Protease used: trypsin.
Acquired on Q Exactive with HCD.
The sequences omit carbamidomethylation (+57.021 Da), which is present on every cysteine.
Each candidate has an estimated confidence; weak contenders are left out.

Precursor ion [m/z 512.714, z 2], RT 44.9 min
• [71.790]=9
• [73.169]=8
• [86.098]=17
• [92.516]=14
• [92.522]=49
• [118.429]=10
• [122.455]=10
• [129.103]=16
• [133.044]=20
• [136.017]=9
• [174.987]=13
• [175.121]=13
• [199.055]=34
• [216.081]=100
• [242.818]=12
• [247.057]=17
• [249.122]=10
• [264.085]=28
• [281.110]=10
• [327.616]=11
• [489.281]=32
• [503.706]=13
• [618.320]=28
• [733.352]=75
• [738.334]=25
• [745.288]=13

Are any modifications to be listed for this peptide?
No, nothing to report.

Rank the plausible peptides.
- CMDESNLR 99%

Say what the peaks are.
ion	m/z
immonium L/I	86.098
a1	133.044
y1	175.121
a2	264.085
y4	489.281
precursor-H2O^2+	503.706
y5	618.320
y6	733.352

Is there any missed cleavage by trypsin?
The peptide contains none.